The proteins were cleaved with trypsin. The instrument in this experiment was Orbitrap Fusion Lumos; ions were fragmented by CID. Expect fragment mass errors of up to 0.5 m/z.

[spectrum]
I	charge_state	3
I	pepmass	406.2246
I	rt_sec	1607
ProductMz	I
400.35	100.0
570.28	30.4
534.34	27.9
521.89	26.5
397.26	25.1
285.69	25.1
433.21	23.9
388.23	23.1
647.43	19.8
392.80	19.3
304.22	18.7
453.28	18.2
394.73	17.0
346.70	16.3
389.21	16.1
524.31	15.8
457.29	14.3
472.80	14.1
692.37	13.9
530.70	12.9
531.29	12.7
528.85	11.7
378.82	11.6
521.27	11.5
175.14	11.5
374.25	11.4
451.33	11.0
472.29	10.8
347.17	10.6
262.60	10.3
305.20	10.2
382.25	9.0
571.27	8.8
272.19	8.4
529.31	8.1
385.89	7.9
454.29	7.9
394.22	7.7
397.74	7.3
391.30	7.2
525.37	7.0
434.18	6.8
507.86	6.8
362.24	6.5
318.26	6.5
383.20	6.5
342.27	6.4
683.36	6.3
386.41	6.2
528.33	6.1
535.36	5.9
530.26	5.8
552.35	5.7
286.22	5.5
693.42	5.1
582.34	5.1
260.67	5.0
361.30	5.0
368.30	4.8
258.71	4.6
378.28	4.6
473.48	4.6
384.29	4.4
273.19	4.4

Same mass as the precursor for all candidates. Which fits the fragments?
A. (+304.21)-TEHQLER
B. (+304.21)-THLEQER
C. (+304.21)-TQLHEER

Candidate C, (+304.21)-TQLHEER.

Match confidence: high
Fragment annotation: {"175.14": "y1", "285.69": "y4^2", "304.22": "y2", "342.27": "y5^2", "378.28": "a1", "392.80": "b4^2", "400.35": "prec-H2O^3", "433.21": "y3", "434.18": "y3 isotope", "457.29": "b5^2", "521.89": "b6^2", "534.34": "b2", "535.36": "b2 isotope", "570.28": "y4", "571.27": "y4 isotope", "647.43": "b3", "683.36": "y5"}